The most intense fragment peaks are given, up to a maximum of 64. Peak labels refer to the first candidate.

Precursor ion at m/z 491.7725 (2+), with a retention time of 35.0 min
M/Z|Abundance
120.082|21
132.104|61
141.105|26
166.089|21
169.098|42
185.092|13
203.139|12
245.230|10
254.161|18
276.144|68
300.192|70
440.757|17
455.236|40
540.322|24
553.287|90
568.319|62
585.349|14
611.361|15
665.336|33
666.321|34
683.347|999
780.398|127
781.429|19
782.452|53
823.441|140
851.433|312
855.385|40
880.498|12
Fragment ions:
y1: 132.10
y2: 203.14
y3: 300.19
b2: 254.16
b4: 455.24
b5: 568.32
b6: 683.35
b7: 780.40
b8: 851.43
b6-H2O: 665.34
b6-NH3: 666.32
a5: 540.32
a8: 823.44
int PA: 169.10
Matches:
* RPNSIDPAL, probability 0.99
Monoisotopic mass: 981.5243 Da
Explained intensity: 82%
Bond coverage: 6 of 8
From protein: Transitional endoplasmic reticulum ATPase (VCP, P55072)
Observed mass: 981.530 Da

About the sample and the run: The sample analysed here came from Homo sapiens. Cryomilled cell lysis, HLA-I immunoaffinity purification with W6/32, acid elution, RP-HPLC fractionation pooled into 9 pools, iRT peptides spiked; DDA LC-MS/MS on Q Exactive Plus. These are peptides measured without any protease digest.